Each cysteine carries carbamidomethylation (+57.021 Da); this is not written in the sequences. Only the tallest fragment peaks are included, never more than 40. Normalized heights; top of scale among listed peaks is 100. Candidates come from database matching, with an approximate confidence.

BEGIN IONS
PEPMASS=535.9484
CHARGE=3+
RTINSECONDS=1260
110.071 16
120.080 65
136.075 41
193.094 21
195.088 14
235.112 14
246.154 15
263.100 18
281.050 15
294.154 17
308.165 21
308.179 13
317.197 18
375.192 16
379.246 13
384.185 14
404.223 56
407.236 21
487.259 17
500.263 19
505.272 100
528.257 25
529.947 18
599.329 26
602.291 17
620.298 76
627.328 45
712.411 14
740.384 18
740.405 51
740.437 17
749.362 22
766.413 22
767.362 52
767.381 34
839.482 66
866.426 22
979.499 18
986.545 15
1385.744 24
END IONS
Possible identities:
  GYLGHVLVFDTSAAR (confidence 99%)
PTMs: none
Chemical formula: C73H112N20O21
Error: -4.8 ppm
Bond coverage: 10 of 14
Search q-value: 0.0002
Observed mass: 1604.823 Da
Marked peaks:
ion	m/z
imm(H)	110.071
imm(F)	120.080
imm(Y)	136.075
a(2)	193.094
GH internal	195.088
y(2)	246.154
FD internal	263.100
GHV internal	294.154
LGH internal	308.165
y(3)	317.197
y(7)++	384.185
y(4)	404.223
LGHV internal	407.236
y(5)-H2O	487.259
a(5)	500.263
y(5)	505.272
b(5)	528.257
prec-H2O+++	529.947
y(11)-H2O++	599.329
y(6)-H2O	602.291
y(6)	620.298
b(6)	627.328
a(7)	712.411
b(7)	740.405
y(7)-H2O	749.362
y(14)-NH3++	766.413
y(7)	767.362
b(8)	839.482
y(8)	866.426
y(9)	979.499
b(9)	986.545
y(13)	1385.744

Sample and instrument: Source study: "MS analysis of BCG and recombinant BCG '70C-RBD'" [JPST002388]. Experimental condition: organism: Mycobacterium bovis BCG; medium: Sauton medium; extract: SDS-PAGE gel band, in-gel trypsin digest. Proteolytic enzyme: trypsin. Acquisition was done on TripleTOF 5600.